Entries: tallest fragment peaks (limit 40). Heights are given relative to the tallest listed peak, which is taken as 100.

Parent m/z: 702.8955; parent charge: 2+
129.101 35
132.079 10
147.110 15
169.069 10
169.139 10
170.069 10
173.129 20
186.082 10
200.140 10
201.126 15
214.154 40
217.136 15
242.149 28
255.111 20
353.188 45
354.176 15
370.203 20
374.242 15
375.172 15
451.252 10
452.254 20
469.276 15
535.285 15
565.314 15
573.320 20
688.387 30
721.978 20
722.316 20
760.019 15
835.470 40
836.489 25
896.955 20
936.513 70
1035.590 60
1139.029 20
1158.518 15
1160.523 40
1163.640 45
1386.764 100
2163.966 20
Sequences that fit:
1) QLQVTFSNIVQK (very strong)
Elemental formula: C63H105N17O19; Calculated monoisotopic mass: 1403.7773 Da; Precursor mass error: -0.6 ppm; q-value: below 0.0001; Measured neutral mass: 1403.776 Da; Order not shown by the fragments: Q1-L2, S7-I9, V10-Q11
Fragment matches:
y1 147.110
y3 374.242
y6 688.387
y7 835.470
y8 936.513
y9 1035.590
y10 1163.640
b2 242.149
b3 370.203
b4 469.276
y1-H2O 129.101
y10-H2O++ 573.320
b3-NH3 353.188
b4-NH3 452.254
a2 214.154

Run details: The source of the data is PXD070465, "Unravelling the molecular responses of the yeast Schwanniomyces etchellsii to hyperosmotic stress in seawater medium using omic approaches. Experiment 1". Sample details: organism: Schwanniomyces etchellsii; strain: CECT 11406; material: yeast cells. Proteins were proteolysed with trypsin. Note that the instrument was TripleTOF 6600+.